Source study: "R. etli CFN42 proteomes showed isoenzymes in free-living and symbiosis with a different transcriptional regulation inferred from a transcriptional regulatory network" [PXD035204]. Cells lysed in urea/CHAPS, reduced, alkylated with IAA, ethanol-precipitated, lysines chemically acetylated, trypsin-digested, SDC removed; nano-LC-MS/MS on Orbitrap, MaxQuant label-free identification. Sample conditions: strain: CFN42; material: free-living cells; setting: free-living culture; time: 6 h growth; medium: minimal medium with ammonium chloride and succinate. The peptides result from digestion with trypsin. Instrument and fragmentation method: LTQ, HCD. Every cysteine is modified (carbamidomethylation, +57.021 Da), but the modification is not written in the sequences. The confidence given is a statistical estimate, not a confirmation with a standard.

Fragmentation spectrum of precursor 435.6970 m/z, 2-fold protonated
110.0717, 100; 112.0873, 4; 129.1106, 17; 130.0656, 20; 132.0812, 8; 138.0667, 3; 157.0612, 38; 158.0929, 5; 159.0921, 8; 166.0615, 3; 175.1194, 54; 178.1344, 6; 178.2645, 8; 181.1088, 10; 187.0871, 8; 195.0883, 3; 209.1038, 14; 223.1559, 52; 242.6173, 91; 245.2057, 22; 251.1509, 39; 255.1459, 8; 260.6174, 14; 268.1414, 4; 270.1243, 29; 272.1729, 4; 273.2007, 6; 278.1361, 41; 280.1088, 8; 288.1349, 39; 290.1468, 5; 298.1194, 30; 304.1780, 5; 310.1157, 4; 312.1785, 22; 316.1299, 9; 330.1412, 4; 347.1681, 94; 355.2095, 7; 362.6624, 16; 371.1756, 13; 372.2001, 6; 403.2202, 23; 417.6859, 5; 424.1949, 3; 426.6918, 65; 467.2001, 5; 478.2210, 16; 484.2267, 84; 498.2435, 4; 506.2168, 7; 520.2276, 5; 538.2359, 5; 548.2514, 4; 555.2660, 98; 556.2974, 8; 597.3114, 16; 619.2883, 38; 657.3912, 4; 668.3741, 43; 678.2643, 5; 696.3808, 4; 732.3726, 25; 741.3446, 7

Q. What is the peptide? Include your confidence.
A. EWAHGDR, probability 99%

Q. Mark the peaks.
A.
175.12  y1
290.15  y2
347.17  y3
484.23  y4
242.62  y4++
555.27  y5
278.14  y5++
741.34  y6
371.18  y6++
316.13  b2
158.09  y1-NH3
330.14  y3-NH3
467.20  y4-NH3
538.24  y5-NH3
362.66  y6-NH3++
298.12  b2-H2O
506.22  b4-H2O
678.26  b6-H2O
288.13  a2
426.69  precursor-H2O++
181.11  internal AH-CO
195.09  internal HG
209.10  internal AH
310.12  internal HGD
110.07  imm. H
112.09  imm. R-NH3
159.09  imm. W

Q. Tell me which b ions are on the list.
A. b2.

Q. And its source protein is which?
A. Hypothetical conserved protein (RHE_CH03841, Q2K3J8), residues 510 to 516.

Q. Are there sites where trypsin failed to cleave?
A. No.